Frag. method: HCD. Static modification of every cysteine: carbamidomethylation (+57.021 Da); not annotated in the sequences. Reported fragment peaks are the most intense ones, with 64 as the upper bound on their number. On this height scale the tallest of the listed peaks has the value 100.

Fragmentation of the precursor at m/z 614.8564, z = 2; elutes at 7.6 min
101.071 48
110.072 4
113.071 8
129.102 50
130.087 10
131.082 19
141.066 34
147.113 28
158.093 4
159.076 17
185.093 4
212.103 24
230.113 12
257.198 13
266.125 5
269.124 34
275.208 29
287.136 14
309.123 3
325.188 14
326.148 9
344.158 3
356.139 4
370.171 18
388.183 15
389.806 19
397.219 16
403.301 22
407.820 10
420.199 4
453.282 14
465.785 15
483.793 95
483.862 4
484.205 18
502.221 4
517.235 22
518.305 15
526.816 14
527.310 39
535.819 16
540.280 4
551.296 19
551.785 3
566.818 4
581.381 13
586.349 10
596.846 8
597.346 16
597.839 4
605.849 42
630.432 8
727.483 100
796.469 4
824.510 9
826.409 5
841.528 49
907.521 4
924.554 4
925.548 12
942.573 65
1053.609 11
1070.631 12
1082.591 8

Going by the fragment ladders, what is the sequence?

Precursor neutral mass is 1227.698 Da (m/z 614.8564, charge state 2+).

Reading the y ions from the C-terminus, with water plus a proton (19.018) as the start:
y1 147.113: +128.095 = K
y2 275.208: +128.095 = K
y3 403.301: +128.093 = K
y5 630.432: +227.131 = possibly A + R, or L/I + N, or Q + V
y6 727.483: +97.051 = P
y7 841.528: +114.045 = N
y8 942.573: +101.045 = T
y9 1070.631: +128.058 = Q
The gap from the last y ion to the whole peptide (MH+) is 158.07, which corresponds to possibly A + S, or G + T

b series | from N-terminus | start H+ (1.007):
b2 159.076: +158.069 = possibly A + S, or G + T
b3 287.136: +128.060 = Q
b4 388.183: +101.047 = T
b5 502.221: +114.038 = N
b? 826.409: +324.188 = residues left unassigned
b? 1082.591: +256.182 = a gap consistent with K + K
Whole peptide (MH+, less water) minus the last b ion: 128.10 = K

From these steps alone: {158.069}QTNP{227.131}KKK.

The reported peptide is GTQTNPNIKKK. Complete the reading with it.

158.069 = GT (calculated 158.069)
227.131 = NI (calculated 227.127)
Its calculated mass is 1227.694 Da, and the precursor gives 1227.698.

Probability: 99%
Annotation: y6 at 727.483, y8 at 942.573, y1-H2O at 129.102, y7 at 841.528, Q immonium at 101.071, precursor-H2O 2+ at 605.849, y9-NH3 2+ at 527.310, b2-H2O at 141.066, b3-H2O at 269.124, y2 at 275.208, y1 at 147.113, internal-NP at 212.103, y3 at 403.301, a2 at 131.082, b4-H2O at 370.171, b2 at 159.076, y9 2+ at 535.819, b4 at 388.183, internal-PNIK at 453.282, internal-PNI at 325.188, y9-H2O 2+ at 526.816, b3 at 287.136, y2-H2O at 257.198, internal-PNIKK at 581.381, y9 at 1070.631, y8-NH3 at 925.548, internal-TQ at 230.113, y9-NH3 at 1053.609, y10 2+ at 586.349, y1-NH3 at 130.087, internal-NPN at 326.148, b10 at 1082.591, y5 at 630.432, b8 at 826.409, b5 at 502.221, y8-H2O at 924.554, internal-QTN at 344.158